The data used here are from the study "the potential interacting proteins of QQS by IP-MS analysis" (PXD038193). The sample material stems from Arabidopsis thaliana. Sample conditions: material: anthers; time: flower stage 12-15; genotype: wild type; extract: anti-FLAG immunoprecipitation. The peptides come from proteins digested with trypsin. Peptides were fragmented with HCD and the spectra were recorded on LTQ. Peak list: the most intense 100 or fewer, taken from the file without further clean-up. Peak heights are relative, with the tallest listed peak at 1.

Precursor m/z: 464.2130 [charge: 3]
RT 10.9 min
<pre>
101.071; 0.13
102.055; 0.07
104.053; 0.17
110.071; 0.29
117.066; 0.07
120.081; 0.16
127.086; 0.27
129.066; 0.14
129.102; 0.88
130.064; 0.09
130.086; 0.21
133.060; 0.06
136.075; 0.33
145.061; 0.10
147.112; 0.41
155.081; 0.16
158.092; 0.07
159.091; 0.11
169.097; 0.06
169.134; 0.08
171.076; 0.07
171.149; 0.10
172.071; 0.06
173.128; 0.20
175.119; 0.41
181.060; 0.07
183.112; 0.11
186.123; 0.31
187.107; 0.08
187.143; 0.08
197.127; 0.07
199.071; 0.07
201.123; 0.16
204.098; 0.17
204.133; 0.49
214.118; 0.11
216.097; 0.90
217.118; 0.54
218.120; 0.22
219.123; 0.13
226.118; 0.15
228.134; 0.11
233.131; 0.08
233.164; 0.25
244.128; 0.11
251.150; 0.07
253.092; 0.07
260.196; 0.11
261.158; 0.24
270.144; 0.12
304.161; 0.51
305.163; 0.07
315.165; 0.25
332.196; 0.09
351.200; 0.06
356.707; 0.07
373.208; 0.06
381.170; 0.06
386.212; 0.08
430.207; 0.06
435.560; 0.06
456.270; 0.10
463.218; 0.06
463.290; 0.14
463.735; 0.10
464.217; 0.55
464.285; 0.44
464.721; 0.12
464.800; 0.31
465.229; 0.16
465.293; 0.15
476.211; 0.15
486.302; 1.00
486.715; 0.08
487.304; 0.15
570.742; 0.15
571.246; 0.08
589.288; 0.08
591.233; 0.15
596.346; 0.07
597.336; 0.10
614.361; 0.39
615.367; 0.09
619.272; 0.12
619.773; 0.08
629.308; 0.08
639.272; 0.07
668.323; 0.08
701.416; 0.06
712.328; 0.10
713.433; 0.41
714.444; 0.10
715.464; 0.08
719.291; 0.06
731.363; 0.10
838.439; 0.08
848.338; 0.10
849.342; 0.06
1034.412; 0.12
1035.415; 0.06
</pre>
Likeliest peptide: LDKWEQDGDER
Confidence in the match: strong, 90%
Modifications: none
Chemical formula: C58H87N17O23
Error: +0.8 ppm
Explained intensity: 14%
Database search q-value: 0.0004
Fragment annotation:
101.071	imm(Q)
102.055	imm(E)
158.092	y1-NH3
159.091	imm(W)
175.119	y1
201.123	a2
304.161	y2
305.163	y2 isotope
476.211	y4
486.715	b8++
591.233	y5
639.272	y10++
719.291	y6
848.338	y7
849.342	y7 isotope
1034.412	y8
1035.415	y8 isotope